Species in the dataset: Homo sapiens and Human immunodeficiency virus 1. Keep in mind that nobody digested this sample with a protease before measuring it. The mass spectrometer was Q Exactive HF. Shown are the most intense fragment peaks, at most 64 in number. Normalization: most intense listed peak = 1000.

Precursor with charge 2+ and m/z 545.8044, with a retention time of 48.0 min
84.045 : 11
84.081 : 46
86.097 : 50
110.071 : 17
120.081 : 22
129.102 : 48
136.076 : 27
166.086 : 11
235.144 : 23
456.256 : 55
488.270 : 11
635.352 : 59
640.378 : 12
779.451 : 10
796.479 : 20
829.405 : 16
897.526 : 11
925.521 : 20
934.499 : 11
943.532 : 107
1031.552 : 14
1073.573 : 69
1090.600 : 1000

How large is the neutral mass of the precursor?
1089.594 Da = 2 × (m/z − 1.00728).

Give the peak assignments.
  166.086 y1 +F
  635.352 y5
  934.499 y8 +AID
  456.256 b4
  640.378 b6 +AL
  796.479 b7 +R
  925.521 b8 +E
  779.451 b7-NH3
  897.526 a8
  1090.600 parent
  84.045 Imm-E-H2O
  86.097 Imm-L/I
  120.081 Imm-F

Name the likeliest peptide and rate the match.
1. RAIDALREF (confidence 99%)

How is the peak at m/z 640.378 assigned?
m/z 640.378 is identified as b6, representing the first 6 residues (RAIDAL), charge 1+.

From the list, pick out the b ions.
b4, b6, b7 and b8.

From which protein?
Heterogeneous nuclear ribonucleoprotein R (HNRNPR, O43390, Homo sapiens), residues 63 to 71.

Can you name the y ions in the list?
y1, y5 and y8.